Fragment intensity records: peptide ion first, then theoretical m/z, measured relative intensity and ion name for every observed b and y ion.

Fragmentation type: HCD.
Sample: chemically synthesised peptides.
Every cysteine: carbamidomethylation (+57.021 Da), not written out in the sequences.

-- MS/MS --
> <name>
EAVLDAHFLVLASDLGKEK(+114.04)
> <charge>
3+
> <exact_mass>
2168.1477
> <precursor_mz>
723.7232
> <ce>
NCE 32
|m/z (Th)|height|assignment|
|---:|---:|---:|
|201.09|39|b2|
|261.16|18|y1|
|300.16|17|b3|
|344.70|5|y5++|
|390.20|18|y2|
|442.22|6|b8++|
|498.76|11|b9++|
|518.29|28|y3|
|548.30|11|b10++|
|575.31|100|y4|
|688.40|63|y5|
|736.36|14|b7|
|785.93|4|y13++|
|803.43|39|y6|
|878.97|8|y15++|
|883.43|33|b8|
|890.46|85|y7|
|935.51|7|y16++|
|961.49|55|y8|
|985.04|7|y17++|
|996.51|60|b9|
|1074.58|26|y9|
|1095.58|84|b10|
|1173.65|10|y10|
|1208.67|18|b11|
|1286.73|5|y11|
|1433.80|4|y12|
|1481.76|5|b14|

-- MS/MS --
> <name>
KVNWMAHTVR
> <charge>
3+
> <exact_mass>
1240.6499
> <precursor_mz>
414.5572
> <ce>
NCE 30
|m/z (Th)|height|assignment|
|---:|---:|---:|
|175.12|36|y1|
|228.17|5|b2|
|256.65|44|y4++|
|274.19|28|y2|
|292.17|45|y5++|
|342.21|3|b3|
|357.69|10|y6++|
|375.24|95|y3|
|434.22|4|b7++|
|450.73|36|y7++|
|484.74|2|b8++|
|507.75|67|y8++|
|512.29|82|y4|
|528.29|11|b4|
|534.28|2|b9++|
|557.28|47|y9++|
|583.33|100|y5|
|659.33|10|b5|
|714.37|73|y6|
|730.37|21|b6|
|900.45|22|y7|
|1014.49|5|y8|

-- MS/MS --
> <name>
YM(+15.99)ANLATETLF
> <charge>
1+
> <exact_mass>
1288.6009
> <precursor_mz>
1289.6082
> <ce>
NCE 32
|m/z (Th)|height|assignment|
|---:|---:|---:|
|279.17|4|y2|
|311.11|77|b2|
|382.14|54|b3|
|496.19|93|b4|
|609.27|100|b5|
|680.31|56|b6|
|781.35|16|b7|
|910.40|12|b8|
|1011.45|13|b9|

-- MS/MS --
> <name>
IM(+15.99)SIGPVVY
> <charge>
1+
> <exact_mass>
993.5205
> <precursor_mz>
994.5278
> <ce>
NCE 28
|m/z (Th)|height|assignment|
|---:|---:|---:|
|182.08|9|y1|
|261.13|35|b2|
|281.15|37|y2|
|348.16|52|b3|
|461.24|28|b4|
|477.27|100|y4|
|518.26|21|b5|
|534.29|90|y5|
|647.38|28|y6|
|714.39|53|b7|
|734.41|27|y7|
|813.45|42|b8|
|881.44|7|y8|

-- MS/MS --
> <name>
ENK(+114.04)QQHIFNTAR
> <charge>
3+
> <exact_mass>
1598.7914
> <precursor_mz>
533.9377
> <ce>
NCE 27
|m/z (Th)|height|assignment|
|---:|---:|---:|
|175.12|8|y1|
|244.09|4|b2|
|246.16|2|y2|
|304.66|1|y5++|
|347.20|7|y3|
|361.20|4|y6++|
|429.73|27|y7++|
|440.21|5|b6++|
|461.25|28|y4|
|486.23|6|b3|
|493.76|18|y8++|
|496.75|2|b7++|
|557.79|27|y9++|
|608.32|100|y5|
|678.86|46|y10++|
|713.35|1|b11++|
|721.40|36|y6|
|735.88|11|y11++|
|742.35|3|b5|
|858.46|11|y7|
|879.41|3|b6|
|986.52|3|y8|

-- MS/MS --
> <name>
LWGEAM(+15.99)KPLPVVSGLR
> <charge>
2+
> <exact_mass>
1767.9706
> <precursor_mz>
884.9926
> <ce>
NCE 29
|m/z (Th)|height|assignment|
|---:|---:|---:|
|175.12|5|y1|
|300.17|9|b2|
|345.22|2|y3|
|357.19|4|b3|
|432.26|5|y4|
|486.23|4|b4|
|531.32|4|y5|
|533.34|2|y10++|
|557.27|5|b5|
|606.86|2|y11++|
|642.38|6|y12++|
|704.31|5|b6|
|706.90|2|y13++|
|727.45|20|y7|
|735.41|17|y14++|
|828.45|9|y15++|
|832.40|7|b7|
|840.53|3|y8|
|937.58|100|y9|
|1042.54|3|b9|
|1065.68|16|y10|
|1212.71|6|y11|
|1283.75|5|y12|
|1469.81|5|y14|

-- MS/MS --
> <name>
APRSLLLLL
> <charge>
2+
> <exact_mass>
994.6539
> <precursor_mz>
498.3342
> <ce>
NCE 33
|m/z (Th)|height|assignment|
|---:|---:|---:|
|132.10|12|y1|
|245.19|16|y2|
|319.70|2|b6++|
|325.20|1|b3|
|376.24|2|b7++|
|525.31|5|b5|
|638.40|41|b6|
|751.48|100|b7|
|864.57|19|b8|

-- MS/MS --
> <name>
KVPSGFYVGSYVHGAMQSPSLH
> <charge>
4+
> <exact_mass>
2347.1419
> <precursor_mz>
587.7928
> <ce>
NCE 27
|m/z (Th)|height|assignment|
|---:|---:|---:|
|156.08|23|y1|
|227.13|2|y4++|
|228.17|3|b2|
|235.14|5|b5++|
|269.16|2|y2|
|334.67|1|y6++|
|356.19|1|y3|
|390.21|5|b7++|
|439.74|5|b8++|
|453.25|13|y4|
|468.25|2|b9++|
|469.28|8|b5|
|523.92|3|y15+++|
|532.75|9|y10++|
|540.28|9|y5|
|578.28|3|y16+++|
|582.28|7|y11++|
|616.35|38|b6|
|663.82|4|y12++|
|668.34|3|y6|
|707.33|13|y13++|
|707.67|3|y20+++|
|735.84|100|y14++|
|775.39|3|b15++|
|779.41|47|b7|
|785.38|30|y15++|
|840.91|4|b16++|
|866.91|6|y16++|
|870.41|1|y8|
|904.94|2|b17++|
|927.44|9|y9|
|1064.49|5|y10|

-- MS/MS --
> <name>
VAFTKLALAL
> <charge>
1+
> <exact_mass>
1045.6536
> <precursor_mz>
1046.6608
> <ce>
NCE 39
|m/z (Th)|height|assignment|
|---:|---:|---:|
|132.10|2|y1|
|171.11|100|b2|
|203.14|6|y2|
|318.18|86|b3|
|419.23|61|b4|
|547.32|17|b5|
|628.44|4|y6|
|660.41|77|b6|
|731.45|33|b7|
|844.53|3|b8|

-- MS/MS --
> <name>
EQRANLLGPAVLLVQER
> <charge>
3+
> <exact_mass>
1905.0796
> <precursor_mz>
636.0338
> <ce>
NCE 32
|m/z (Th)|height|assignment|
|---:|---:|---:|
|175.12|13|y1|
|300.15|2|b5++|
|304.16|5|y2|
|356.69|5|b6++|
|414.21|2|b3|
|432.22|22|y3|
|441.74|7|b8++|
|490.27|7|b9++|
|512.81|13|y9++|
|525.79|19|b10++|
|531.29|68|y4|
|575.32|11|b11++|
|599.29|13|b5|
|631.86|2|b12++|
|644.37|88|y5|
|712.37|40|b6|
|757.46|100|y6|
|825.00|3|y15++|
|825.46|49|b7|
|856.53|51|y7|
|882.48|79|b8|
|927.56|22|y8|
|1024.61|20|y9|
|1050.57|24|b10|
|1081.64|38|y10|
|1149.64|13|b11|
|1194.72|3|y11|
|1262.72|4|b12|

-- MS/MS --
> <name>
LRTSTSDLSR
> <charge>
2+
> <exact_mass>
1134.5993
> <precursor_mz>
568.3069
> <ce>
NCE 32
|m/z (Th)|height|assignment|
|---:|---:|---:|
|175.12|29|y1|
|262.15|3|y2|
|270.19|9|b2|
|371.24|3|b3|
|375.24|82|y3|
|481.25|2|b9++|
|490.26|3|y4|
|511.76|4|y9++|
|577.29|4|y5|
|646.35|3|b6|
|678.34|7|y6|
|761.38|100|b7|
|765.37|9|y7|
|866.42|45|y8|
|874.46|14|b8|
|961.49|17|b9|

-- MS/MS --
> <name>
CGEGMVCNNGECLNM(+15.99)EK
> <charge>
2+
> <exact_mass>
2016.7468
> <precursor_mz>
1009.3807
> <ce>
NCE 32
|m/z (Th)|height|assignment|
|---:|---:|---:|
|147.11|8|y1|
|218.06|46|b2|
|347.10|100|b3|
|404.12|73|b4|
|423.19|20|y3|
|535.16|47|b5|
|537.23|82|y4|
|634.23|41|b6|
|650.32|18|y5|
|794.26|13|b7|
|810.35|76|y6|
|996.41|52|y8|
|1110.46|42|y9|
|1208.41|19|b11|
|1224.50|65|y10|
|1384.53|92|y11|
|1483.60|22|y12|

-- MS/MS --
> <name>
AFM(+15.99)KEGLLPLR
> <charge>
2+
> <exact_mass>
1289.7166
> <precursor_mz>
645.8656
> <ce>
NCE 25
|m/z (Th)|height|assignment|
|---:|---:|---:|
|175.12|19|y1|
|219.11|17|b2|
|288.20|2|y2|
|366.15|34|b3|
|385.26|83|y3|
|463.30|11|y8++|
|494.24|15|b4|
|498.34|34|y4|
|536.81|96|y9++|
|610.35|28|y10++|
|611.42|13|y5|
|623.29|34|b5|
|668.45|96|y6|
|680.31|6|b6|
|793.39|17|b7|
|797.49|100|y7|
|906.48|36|b8|
|925.58|60|y8|
|1072.62|13|y9|
|1116.61|6|b10|